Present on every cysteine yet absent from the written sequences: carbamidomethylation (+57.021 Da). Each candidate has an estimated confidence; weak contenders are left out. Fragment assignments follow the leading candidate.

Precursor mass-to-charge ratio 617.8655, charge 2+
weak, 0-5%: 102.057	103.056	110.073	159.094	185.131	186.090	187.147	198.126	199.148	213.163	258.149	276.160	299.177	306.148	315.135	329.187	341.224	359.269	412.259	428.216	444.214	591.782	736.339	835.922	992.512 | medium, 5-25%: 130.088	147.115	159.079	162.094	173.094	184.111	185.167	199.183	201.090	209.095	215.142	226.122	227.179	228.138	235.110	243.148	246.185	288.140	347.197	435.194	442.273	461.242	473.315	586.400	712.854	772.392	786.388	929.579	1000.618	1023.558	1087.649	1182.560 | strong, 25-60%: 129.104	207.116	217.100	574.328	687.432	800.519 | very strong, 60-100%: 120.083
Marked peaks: imm. E 102.057; imm. F 120.083; y1-H2O+ 129.104; y1-NH3+ 130.088; y1+ 147.115; int SA 159.079; int AE-CO 173.094; int LV-CO 185.167; int LT-CO 187.147; int AE 201.090; a2+ 207.116; int LV 213.163; int LT 215.142; b2-H2O+ 217.100; int LN 228.138; b2+ 235.110; y2+ 246.185; b3-H2O+ 288.140; b3+ 306.148; int TLN 329.187; int LNL 341.224; y3+ 359.269; b4+ 435.194; int LTLN 442.273; y4+ 473.315; y5+ 586.400; y8+ 929.579; y9+ 1000.618; y10+ 1087.649
Candidate peptides:
#1 FSAELTLNLVK (0.99)
Modifications: none | Theoretical neutral mass: 1233.6969 Da | Mass error: +15.8 ppm | Backbone bonds with an ion: 9 of 10 | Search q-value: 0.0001 | Source protein: histidine kinase (kdpD, A0A1D2KNF9) | Position in protein: 701-711 | Organism: Brochothrix thermosphacta | Order not shown by the fragments: L5-T6

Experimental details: Sample conditions: material: bacterial cells; medium: meat simulation medium; time: exponential growth phase. Peptides were produced with trypsin as the protease. Which instrument and fragmentation? Q Exactive HF-X and HCD.